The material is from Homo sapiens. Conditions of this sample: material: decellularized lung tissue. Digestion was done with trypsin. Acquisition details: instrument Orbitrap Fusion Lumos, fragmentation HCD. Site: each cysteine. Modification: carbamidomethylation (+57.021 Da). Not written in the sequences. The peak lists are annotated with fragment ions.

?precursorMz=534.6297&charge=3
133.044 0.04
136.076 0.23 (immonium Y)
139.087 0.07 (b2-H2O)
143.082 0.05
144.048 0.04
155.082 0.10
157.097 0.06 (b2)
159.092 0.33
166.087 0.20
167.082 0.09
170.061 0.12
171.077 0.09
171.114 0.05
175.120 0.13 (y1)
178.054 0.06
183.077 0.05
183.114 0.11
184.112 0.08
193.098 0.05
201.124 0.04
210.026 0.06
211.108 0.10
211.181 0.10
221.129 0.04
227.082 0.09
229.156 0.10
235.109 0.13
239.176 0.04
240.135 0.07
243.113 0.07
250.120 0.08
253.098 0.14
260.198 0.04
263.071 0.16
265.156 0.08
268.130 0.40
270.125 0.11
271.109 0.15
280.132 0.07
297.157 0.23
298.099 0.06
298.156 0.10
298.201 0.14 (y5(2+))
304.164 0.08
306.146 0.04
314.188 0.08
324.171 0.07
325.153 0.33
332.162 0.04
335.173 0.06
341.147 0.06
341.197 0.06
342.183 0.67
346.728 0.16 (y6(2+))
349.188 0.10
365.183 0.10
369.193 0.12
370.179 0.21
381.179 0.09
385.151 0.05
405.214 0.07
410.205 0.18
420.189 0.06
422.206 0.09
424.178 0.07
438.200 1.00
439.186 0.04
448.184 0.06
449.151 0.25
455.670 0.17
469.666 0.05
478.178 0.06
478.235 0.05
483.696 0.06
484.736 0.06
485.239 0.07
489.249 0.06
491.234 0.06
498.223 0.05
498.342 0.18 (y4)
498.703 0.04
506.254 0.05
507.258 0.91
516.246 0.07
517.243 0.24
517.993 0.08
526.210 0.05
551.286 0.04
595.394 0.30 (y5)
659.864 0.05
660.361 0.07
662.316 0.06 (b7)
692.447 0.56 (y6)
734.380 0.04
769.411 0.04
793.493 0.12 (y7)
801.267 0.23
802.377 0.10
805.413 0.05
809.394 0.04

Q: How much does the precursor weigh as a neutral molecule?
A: 1600.867 Da. Working: subtract the proton mass 1.00728 from the m/z, then multiply by 3.

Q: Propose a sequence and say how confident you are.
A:
1. VGGYPSTFTPPPLLR, very strong, 99%